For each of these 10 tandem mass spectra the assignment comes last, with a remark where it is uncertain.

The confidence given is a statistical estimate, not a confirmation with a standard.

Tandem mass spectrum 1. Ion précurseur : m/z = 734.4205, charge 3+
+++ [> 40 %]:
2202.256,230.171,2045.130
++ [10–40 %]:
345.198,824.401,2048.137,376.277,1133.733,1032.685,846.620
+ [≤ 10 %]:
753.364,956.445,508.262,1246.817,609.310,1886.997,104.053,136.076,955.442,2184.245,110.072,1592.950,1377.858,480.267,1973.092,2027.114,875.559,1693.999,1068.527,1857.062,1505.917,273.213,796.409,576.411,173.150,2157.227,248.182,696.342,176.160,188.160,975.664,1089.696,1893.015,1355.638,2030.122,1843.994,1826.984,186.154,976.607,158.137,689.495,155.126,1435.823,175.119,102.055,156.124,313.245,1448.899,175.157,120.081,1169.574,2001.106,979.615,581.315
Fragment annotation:
376.277  y1
846.620  y3
975.664  y4
1032.685  y5
1133.733  y6
1246.817  y7
1377.858  y8
1448.899  y9
1505.917  y10
1592.950  y11
1693.999  y12
1857.062  y13
345.198  b1
508.262  b2
609.310  b3
696.342  b4
753.364  b5
824.401  b6
955.442  b7
1068.527  b8
1169.574  b9
1355.638  b11
480.267  a2
581.315  a3
796.409  a6
102.055  Imm-E
104.053  Imm-M
136.076  Imm-Y
230.171  intact tag
First choice: [TMT6plex]-DYTSGAMLTGELK[TMT6plex]K[TMT6plex] (confident)

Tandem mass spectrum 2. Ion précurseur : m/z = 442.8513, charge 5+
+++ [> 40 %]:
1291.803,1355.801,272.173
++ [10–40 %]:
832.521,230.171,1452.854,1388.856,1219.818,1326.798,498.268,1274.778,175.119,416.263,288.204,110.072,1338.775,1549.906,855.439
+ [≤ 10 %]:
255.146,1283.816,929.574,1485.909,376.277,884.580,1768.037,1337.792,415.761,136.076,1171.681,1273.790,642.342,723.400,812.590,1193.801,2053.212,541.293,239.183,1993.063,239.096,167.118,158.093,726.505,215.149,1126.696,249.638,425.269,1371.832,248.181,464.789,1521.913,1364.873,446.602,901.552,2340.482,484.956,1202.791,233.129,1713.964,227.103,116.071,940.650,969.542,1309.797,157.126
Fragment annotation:
175.119  y1
272.173  y2
498.268  y4
249.638  y4++
855.439  y7
1355.801  b7
1452.854  b8
484.956  b8+++
1549.906  b9
158.093  y1-NH3
255.146  y2-NH3
726.505  b2-NH3
1126.696  b5-NH3
1291.803  b7-CH4SO
1337.792  b7-H2O
1338.775  b7-NH3
1388.856  b8-CH4SO
1485.909  b9-CH4SO
812.590  a3
1521.913  a9
136.076  Imm-Y
230.171  intact tag
First choice: [TMT6plex]-RK[TMT6plex]PM[Oxidation]RPDPPYPEPR (probable)

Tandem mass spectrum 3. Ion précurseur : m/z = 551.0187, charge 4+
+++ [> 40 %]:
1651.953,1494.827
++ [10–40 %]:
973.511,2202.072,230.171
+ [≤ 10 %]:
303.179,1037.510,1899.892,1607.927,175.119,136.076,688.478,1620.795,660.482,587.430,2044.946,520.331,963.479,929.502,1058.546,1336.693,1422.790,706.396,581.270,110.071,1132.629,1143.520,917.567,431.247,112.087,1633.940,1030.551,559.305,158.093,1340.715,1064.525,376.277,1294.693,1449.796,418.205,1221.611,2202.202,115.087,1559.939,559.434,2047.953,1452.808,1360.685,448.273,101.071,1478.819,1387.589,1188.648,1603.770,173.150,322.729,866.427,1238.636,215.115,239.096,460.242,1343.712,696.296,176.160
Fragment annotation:
175.119  y1
303.179  y3
418.205  y4
581.270  y5
696.296  y6
1143.520  y9
1387.589  y11
431.247  b3
559.305  b4
929.502  b7
1058.546  b8
1221.611  b9
1620.795  b12
158.093  y1-NH3
215.115  y2-NH3
1360.685  b10-NH3
1603.770  b12-NH3
1030.551  a8
101.071  Imm-Q
112.087  Imm-R-NH3
136.076  Imm-Y
230.171  intact tag
First choice: [TMT6plex]-SGGQVRDEYRQDYDAGR (confident)

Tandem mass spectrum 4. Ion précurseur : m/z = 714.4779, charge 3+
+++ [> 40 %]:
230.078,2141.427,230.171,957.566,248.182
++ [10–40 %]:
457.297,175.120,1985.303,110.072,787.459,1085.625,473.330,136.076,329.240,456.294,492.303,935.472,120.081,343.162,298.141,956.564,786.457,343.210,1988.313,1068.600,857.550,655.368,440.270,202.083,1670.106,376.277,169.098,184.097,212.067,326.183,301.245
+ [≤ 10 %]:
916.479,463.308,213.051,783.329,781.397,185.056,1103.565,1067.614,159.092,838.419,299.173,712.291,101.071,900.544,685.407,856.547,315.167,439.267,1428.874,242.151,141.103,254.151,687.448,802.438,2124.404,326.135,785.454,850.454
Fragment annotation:
376.277  y1
473.330  y2
857.550  y9++
329.240  b1
456.294  y2-NH3
301.245  a1
2141.427  precursor
230.171  intact tag
First choice: [TMT6plex]-VVK[TMT6plex]EVANLK[TMT6plex]PK[TMT6plex] (probable)

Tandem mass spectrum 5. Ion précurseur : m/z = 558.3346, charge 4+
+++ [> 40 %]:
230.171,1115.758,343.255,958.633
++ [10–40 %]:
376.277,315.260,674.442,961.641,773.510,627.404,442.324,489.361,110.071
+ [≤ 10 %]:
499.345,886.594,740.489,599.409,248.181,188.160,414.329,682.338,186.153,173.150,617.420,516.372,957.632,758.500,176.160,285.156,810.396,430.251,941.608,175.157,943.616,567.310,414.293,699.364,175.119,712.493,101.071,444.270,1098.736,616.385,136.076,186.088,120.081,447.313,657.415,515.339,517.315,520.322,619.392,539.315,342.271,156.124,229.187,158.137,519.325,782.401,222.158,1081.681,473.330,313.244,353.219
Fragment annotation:
376.277  y1
1081.681  y5
430.251  b2
567.310  b3
682.338  b4
810.396  b5
539.315  a3
782.401  a5
101.071  Imm-Q
110.071  Imm-H
136.076  Imm-Y
230.171  intact tag
First choice: [TMT6plex]-AEHDQLLLNYAK[TMT6plex]K[TMT6plex] (probable)

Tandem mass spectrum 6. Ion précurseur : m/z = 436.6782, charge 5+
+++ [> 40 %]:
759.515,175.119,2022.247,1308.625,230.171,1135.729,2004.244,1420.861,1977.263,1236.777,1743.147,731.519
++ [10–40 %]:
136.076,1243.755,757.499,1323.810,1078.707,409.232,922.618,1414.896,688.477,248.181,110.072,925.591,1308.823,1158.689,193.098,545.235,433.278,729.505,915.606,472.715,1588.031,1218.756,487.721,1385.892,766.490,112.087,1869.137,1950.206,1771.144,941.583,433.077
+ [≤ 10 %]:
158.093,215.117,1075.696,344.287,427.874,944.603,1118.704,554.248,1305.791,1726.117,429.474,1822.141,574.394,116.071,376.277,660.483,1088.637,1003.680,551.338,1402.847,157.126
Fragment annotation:
175.119  y1
688.477  y3
759.515  y4
1323.810  b11
1420.861  b12
158.093  y1-NH3
1135.729  y8-H2O
1305.791  b11-H2O
1402.847  b12-H2O
433.077  precursor-H2O^5
433.278  precursor-NH3^5
112.087  Imm-R-NH3
230.171  intact tag
First choice: [TMT6plex]-ALLTSTIPLSPPAK[TMT6plex]RR (possible)

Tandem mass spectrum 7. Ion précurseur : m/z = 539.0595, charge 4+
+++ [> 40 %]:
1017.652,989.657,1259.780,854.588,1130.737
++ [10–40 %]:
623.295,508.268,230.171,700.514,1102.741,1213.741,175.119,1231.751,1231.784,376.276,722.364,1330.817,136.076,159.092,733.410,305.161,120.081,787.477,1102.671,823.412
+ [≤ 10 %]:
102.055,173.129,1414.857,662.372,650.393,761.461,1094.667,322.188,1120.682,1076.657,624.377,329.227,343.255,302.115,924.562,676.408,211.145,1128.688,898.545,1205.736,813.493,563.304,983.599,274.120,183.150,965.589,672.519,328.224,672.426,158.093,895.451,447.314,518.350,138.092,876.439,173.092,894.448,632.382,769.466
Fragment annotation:
175.119  y1
322.188  y2
508.268  y3
623.295  y4
722.364  y5
823.412  y6
894.448  y7
343.255  b1
700.514  b2
854.588  b4
1017.652  b5
1130.737  b6
1259.780  b7
1330.817  b8
158.093  y1-NH3
305.161  y2-NH3
876.439  y7-H2O
672.519  a2
989.657  a5
1102.741  a6
1231.784  a7
173.092  AT internal
274.120  DW-CO internal
302.115  DW internal
102.055  Imm-E
120.081  Imm-F
136.076  Imm-Y
159.092  Imm-W
230.171  intact tag
First choice: [TMT6plex]-LK[TMT6plex]PGYLEATVDWFR (confident)

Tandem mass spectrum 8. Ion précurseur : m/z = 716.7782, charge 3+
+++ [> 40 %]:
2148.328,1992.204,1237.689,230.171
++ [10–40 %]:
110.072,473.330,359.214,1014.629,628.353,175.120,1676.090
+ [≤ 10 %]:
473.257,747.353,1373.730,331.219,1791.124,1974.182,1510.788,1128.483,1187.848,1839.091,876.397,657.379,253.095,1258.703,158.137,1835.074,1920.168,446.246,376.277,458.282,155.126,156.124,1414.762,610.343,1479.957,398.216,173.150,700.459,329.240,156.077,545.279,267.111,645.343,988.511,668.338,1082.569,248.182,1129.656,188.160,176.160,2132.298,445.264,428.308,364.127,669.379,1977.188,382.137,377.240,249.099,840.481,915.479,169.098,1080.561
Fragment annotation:
376.277  y1
473.330  y2
1187.848  y4
1479.957  y6
1676.090  y8
359.214  b1
473.257  b2
669.379  b4
331.219  a1
445.264  a2
2148.328  precursor
230.171  intact tag
First choice: [TMT6plex]-ENPVYEK[TMT6plex]K[TMT6plex]PK[TMT6plex] (probable)

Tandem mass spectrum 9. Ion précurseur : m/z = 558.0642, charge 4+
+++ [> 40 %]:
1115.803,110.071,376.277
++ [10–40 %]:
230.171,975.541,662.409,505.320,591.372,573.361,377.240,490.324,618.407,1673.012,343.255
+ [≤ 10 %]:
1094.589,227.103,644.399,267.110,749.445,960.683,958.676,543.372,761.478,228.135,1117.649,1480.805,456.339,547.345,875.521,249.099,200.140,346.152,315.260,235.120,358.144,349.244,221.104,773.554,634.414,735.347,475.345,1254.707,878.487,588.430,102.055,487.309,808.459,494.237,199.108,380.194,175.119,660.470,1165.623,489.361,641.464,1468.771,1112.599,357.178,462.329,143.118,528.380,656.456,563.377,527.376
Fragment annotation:
376.277  y1
505.320  y2
618.407  y3
749.445  y4
878.487  y5
975.541  y6
1112.599  y7
1468.771  y10
377.240  b1
490.324  b2
591.372  b3
662.409  b4
761.478  b5
875.521  b6
1117.649  b8
1254.707  b9
1480.805  b11
487.309  y2-H2O
1094.589  y7-H2O
573.361  b3-H2O
644.399  b4-H2O
349.244  a1
462.329  a2
563.377  a3
634.414  a4
199.108  PE-CO internal
200.140  NL-CO internal
227.103  PE internal
228.135  NL internal
235.120  HP internal
249.099  EH-H2O internal
267.110  EH internal
357.178  NLE internal
358.144  PEM internal
380.194  LEH internal
494.237  NLEH internal
102.055  Imm-E
110.071  Imm-H
230.171  intact tag
First choice: [TMT6plex]-FLTAVNLEHPEMLEK[TMT6plex] (confident)

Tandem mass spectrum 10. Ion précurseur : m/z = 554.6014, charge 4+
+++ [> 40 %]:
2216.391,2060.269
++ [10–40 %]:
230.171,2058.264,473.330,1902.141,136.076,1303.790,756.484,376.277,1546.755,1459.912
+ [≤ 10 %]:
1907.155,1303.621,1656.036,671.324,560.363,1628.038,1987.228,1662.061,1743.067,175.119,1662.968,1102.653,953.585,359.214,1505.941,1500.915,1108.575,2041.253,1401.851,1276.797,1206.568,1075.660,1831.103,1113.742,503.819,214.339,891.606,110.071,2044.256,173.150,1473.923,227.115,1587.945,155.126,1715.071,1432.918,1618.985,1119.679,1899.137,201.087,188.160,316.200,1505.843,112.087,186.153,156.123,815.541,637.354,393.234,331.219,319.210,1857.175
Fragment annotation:
376.277  y1
473.330  y2
560.363  y3
756.484  y5
1113.742  y6
1857.175  y11
359.214  b1
815.541  b3
1102.653  b6
1459.912  b7
1656.036  b9
1743.067  b10
331.219  a1
1628.038  a9
1715.071  a10
230.171  intact tag
First choice: [TMT6plex]-EVK[TMT6plex]ASEK[TMT6plex]PVSPK[TMT6plex] (confident)

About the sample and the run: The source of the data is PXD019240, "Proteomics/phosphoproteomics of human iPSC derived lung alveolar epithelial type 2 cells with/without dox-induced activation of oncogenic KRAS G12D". The sample is from Homo sapiens. The proteins underwent trypsin digestion. Instrument = Q Exactive HF-X. Fragment m/z values are singly charged equivalents where a charge could be assigned, and as recorded otherwise.